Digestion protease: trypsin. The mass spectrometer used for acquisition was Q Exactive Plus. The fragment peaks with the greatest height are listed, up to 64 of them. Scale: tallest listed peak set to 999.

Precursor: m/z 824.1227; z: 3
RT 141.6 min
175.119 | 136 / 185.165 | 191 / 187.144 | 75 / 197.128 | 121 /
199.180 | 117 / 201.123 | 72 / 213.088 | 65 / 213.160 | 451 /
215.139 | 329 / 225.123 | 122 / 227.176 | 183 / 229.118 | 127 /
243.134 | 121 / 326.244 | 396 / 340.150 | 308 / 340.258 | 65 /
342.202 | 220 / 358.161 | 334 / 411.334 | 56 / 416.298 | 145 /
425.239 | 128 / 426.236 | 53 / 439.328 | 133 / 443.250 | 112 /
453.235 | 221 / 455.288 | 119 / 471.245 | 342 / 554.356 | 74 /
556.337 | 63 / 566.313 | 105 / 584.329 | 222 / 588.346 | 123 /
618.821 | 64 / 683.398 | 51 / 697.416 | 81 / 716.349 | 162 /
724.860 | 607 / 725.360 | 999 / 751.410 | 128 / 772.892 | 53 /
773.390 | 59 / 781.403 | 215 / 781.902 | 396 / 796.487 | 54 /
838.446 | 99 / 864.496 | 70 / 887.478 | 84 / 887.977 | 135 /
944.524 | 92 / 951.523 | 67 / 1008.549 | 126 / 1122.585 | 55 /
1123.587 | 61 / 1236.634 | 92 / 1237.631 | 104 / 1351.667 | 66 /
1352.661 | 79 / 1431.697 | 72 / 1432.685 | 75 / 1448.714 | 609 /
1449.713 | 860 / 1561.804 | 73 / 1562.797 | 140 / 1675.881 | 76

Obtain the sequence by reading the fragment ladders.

Neutral mass 2469.346 Da (precursor m/z 824.1227, 3+).

y ions: C-terminus first, starting mass water plus a proton (19.018):
y1 175.119: +156.101 = R
y3 416.298: +241.179 = a gap (could be K + L/I, in either order)
y5 588.346: +172.048 = a gap (could be D + G, in either order)
y6 751.410: +163.064 = Y
y7 864.496: +113.086 = L/I
y8 951.523: +87.027 = S
y9 1008.549: +57.026 = G
y10 1122.585: +114.036 = N
y11 1236.634: +114.049 = N
y12 1351.667: +115.033 = D
y13 1448.714: +97.047 = P
y14 1561.804: +113.090 = L/I
The gap from the last y ion to the whole peptide (MH+) is 908.55, which corresponds to an unresolved gap

b series, N-terminal end first, starting from the mass of a proton (1.007):
b2 243.134: +242.127 = a gap (could be E + L/I, or K + N, in either order)
b3 358.161: +115.027 = D
b4 471.245: +113.084 = L/I
b5 584.329: +113.084 = L/I
b6 697.416: +113.087 = L/I
b7 796.487: +99.071 = V

From b 796.487, y 1561.804 and the neutral mass: 113.07 = L/I

From these steps alone: {242.127}DLLLVLLPDNNGSLY{172.048}{241.179}R. Mass does not tell L from I, so L stands for either.

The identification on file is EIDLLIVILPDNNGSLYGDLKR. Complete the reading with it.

EI weighs 242.127, for the gap of 242.127.
GD weighs 172.048, for the gap of 172.048.
LK weighs 241.179, for the gap of 241.179.
Total: 2469.348 Da calculated, 2469.346 Da from the precursor.

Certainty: very high, 99%
Peaks accounted for: 725.360 y13++ isotope | 1449.713 y13 isotope | 1448.714 y13 | 724.860 y13++ | 213.160 internal IV | 326.244 internal LIV | 781.902 y14++ isotope | 471.245 b4 | 358.161 b3 | 215.139 a2 | 340.150 b3-H2O | 584.329 b5 | 453.235 b4-H2O | 342.202 internal IDL | 781.403 y14++ | 185.165 internal IV-CO | 227.176 internal LL | 716.349 y13-NH3++ | 416.298 y3 | 175.119 y1 | 887.977 y16++ isotope | 439.328 internal LLIV | 751.410 y6 | 229.118 internal ID | 1008.549 y9 | 588.346 y5 | 225.123 b2-H2O | 243.134 b2 | 455.288 internal IDLL | 199.180 internal LL-CO | 443.250 a4 | 566.313 b5-H2O | 1237.631 y11 isotope | 1236.634 y11 | 887.478 y16++ | 697.416 b6 | 1352.661 y12 isotope | 1561.804 y14 | 1431.697 y13-NH3 | 201.123 internal SL | 864.496 y7 | 951.523 y8 | 1351.667 y12 | 213.088 internal PD | 340.258 internal LLI | 618.821 y11++ | 556.337 a5 | 1123.587 y10 isotope | 773.390 y14-NH3++ isotope | 1122.585 y10 | 796.487 b7 | 772.892 y14-NH3++